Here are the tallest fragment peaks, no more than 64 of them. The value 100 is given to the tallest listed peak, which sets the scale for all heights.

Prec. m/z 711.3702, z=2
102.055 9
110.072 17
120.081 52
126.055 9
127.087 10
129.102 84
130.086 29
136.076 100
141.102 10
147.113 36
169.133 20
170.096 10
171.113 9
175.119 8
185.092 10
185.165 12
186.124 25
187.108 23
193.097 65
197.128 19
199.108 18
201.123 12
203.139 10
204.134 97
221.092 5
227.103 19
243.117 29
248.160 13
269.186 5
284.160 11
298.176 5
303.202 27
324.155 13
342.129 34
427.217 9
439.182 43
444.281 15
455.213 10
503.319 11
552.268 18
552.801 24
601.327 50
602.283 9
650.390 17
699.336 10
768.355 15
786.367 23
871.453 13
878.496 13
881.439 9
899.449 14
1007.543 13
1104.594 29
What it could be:
1. GYPPEDIFSLVGK [very strong]
PTMs: none
Molecular formula: C67H100N14O20
Calculated mass: 1420.7238 Da
Share of listed intensity explained: 75%
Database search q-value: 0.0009
Protein match: N-acetylneuraminate-9-phosphate synthase (NANS, F6YM24)
Order not shown by the fragments: G1-Y2, D6-I7, S9-L10
Fragment matches: [(102.055, "imm. E"), (120.081, "imm. F"), (129.102, "y1-H2O+"), (130.086, "y1-NH3+"), (136.076, "imm. Y"), (147.113, "y1+"), (186.124, "y2-H2O+"), (187.108, "y2-NH3+"), (193.097, "a2+"), (199.108, "internal PE-CO"), (201.123, "internal SL"), (204.134, "y2+"), (221.092, "b2+"), (227.103, "internal PE"), (303.202, "y3+"), (324.155, "internal PPE"), (342.129, "internal PED"), (439.182, "internal PPED"), (455.213, "internal PEDI"), (503.319, "y5+"), (552.268, "internal PPEDI"), (552.801, "y10++"), (601.327, "y11++"), (602.283, "internal PEDIF"), (650.390, "y6+"), (699.336, "internal PPEDIF"), (878.496, "y8+"), (1007.543, "y9+"), (1104.594, "y10+")]

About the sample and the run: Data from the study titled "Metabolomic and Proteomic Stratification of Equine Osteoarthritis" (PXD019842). Taxon: Equus caballus. Conditions of this sample: material: synovial fluid; extract: ProteoMiner depleted. Proteins were cut into peptides with trypsin. The instrument in this experiment was Q Exactive.